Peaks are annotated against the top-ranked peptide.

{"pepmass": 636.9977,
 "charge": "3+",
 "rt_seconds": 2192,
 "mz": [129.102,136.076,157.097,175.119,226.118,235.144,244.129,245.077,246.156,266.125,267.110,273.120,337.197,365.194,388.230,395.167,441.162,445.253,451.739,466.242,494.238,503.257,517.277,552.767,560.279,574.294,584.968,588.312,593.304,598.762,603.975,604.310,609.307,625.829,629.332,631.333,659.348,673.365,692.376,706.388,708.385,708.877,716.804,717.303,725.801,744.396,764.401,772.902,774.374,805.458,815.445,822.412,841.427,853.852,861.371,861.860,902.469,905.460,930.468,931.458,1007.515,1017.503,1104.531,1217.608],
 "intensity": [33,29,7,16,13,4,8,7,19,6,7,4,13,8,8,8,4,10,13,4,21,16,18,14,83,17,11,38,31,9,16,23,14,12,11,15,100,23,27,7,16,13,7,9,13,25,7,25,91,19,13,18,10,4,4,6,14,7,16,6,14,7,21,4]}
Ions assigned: 175.119 = y1 +R | 388.230 = y3 +NV | 517.277 = y4 +E | 588.312 = y5 +A | 659.348 = y6 +A | 774.374 = y7 +D | 902.469 = y8 +K | 451.739 = y8^2+ | 1017.503 = y9 +D | 1104.531 = y10 +S | 552.767 = y10^2+ | 1217.608 = y11 +L | 609.307 = y11^2+ | 708.385 = y13^2+ +VV | 772.902 = y14^2+ +E | 841.427 = y15^2+ +H | 584.968 = y16^3+ +A | 905.460 = y17^2+ +G | 603.975 = y17^3+ | 157.097 = b2 +VG | 365.194 = b4 +AH | 494.238 = b5 +E | 593.304 = b6 +V | 692.376 = b7 +V | 805.458 = b8 +L | 1007.515 = b10 +SD | 625.829 = b12^2+ +KD | 129.102 = a2 | 337.197 = a4 | 466.242 = a5 | 244.129 = internal DK | 266.125 = internal GAH | 267.110 = internal HE | 395.167 = internal GAHE | 604.310 = y17^3+ isotope
Proposed sequence: VGAHEVVLSDKDAAENVR
Estimated probability: 0.99
Could also be: none found
Calculated mass: 1907.9701 Da | Matched intensity: 62% | Bonds covered: 16 of 17 | Order not fixed by the main ion series: N16-V17

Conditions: Proteolysis was carried out with trypsin. Precursors were fragmented using HCD; instrument: Q Exactive.